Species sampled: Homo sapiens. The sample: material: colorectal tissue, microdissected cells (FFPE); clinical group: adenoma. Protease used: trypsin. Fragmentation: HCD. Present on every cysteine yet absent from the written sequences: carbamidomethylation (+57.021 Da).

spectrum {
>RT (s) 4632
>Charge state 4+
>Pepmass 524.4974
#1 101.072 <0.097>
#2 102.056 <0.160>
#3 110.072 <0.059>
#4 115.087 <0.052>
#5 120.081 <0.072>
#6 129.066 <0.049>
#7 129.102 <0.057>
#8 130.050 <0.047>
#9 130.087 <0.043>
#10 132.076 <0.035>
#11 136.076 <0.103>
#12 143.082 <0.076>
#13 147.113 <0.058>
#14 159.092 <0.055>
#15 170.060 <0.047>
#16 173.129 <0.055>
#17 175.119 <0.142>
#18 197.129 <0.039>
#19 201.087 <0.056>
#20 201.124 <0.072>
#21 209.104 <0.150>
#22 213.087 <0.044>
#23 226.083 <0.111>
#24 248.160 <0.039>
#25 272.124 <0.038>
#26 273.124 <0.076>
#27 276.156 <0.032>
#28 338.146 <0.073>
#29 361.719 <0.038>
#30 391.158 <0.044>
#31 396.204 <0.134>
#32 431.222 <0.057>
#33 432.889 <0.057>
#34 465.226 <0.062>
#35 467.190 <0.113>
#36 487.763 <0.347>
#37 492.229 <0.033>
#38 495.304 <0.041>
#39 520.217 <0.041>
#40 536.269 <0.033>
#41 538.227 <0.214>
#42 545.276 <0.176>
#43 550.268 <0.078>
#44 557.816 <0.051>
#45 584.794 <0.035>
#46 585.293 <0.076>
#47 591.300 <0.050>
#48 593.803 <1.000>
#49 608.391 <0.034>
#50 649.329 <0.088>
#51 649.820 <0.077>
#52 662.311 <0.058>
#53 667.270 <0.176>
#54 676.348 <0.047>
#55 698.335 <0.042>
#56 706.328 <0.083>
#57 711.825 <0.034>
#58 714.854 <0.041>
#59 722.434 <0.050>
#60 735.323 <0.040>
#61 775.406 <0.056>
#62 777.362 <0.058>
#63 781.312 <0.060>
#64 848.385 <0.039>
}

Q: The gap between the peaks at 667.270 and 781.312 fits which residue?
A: Gap 114.042: asparagine (N), residue mass 114.043.

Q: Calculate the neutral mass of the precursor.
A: 2093.960 Da, where the mass equals 4 times (m/z − 1.00728).

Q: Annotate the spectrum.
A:
y1: 175.119
y6++: 431.222
y7++: 487.763
y8++: 545.276
y9++: 593.803
y9+++: 396.204
y11++: 714.854
b2: 209.104
b3: 338.146
b4: 467.190
b5: 538.227
b6: 667.270
b7: 781.312
b7++: 391.158
y8-H2O++: 536.269
y9-H2O++: 584.794
y9-NH3++: 585.293
b5-H2O: 520.217
internal-LS-CO: 173.129
internal-EA: 201.087
internal-LS: 201.124
internal-PD: 213.087
immonium Q: 101.072
immonium E: 102.056
immonium H: 110.072
immonium W: 159.092

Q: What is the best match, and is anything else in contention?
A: AHEEAENQPDLSREWQR (confidence 99%)

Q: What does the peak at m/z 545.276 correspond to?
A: mz=545.276; ion=y8++; description=the last 8 residues (DLSREWQR), charge 2+